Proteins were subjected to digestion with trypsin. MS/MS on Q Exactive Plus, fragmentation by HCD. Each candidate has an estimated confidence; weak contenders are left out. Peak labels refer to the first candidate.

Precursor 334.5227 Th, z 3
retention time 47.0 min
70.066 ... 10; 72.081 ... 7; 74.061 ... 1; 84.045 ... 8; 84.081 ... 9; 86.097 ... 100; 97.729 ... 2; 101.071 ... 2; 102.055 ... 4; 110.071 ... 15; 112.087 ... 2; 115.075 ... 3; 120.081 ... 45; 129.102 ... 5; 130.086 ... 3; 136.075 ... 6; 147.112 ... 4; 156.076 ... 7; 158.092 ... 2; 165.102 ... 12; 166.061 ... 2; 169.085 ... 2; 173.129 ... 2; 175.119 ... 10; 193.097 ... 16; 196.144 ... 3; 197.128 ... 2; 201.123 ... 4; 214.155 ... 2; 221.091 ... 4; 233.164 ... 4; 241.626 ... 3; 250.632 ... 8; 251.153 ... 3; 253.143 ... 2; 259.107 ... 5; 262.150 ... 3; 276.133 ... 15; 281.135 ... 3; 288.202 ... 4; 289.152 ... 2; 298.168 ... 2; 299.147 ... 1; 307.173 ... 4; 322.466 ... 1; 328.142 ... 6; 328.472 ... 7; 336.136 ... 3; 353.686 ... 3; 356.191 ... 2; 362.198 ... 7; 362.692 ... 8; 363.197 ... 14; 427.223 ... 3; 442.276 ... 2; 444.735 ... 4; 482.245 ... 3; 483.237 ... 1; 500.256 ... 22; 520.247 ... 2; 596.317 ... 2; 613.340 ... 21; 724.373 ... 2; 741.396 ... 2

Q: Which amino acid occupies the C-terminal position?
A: Arginine (R)

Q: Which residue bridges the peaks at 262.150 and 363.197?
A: That is a gap of 101.047, so it matches threonine (T) (residue mass 101.048).

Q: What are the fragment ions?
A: y1 at 175.119, y2 at 262.150, y3 at 363.197, y4 at 500.256, y4(2+) at 250.632, y5 at 613.340, y5(2+) at 307.173, y6 at 741.396, y7(2+) at 444.735, y1-NH3 at 158.092, y4-H2O at 482.245, y4-H2O(2+) at 241.626, y5-NH3 at 596.317, y5-H2O(2+) at 298.168, y6-NH3 at 724.373, y6-NH3(2+) at 362.692, b6-NH3(2+) at 362.198, a2 at 233.164, FQ internal at 276.133, imm T at 74.061, imm Q-NH3 at 84.045, imm L/I at 86.097, imm Q at 101.071, imm H at 110.071, imm R-NH3 at 112.087, imm F at 120.081

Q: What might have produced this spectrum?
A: IFQIHTSR (confidence 0.99)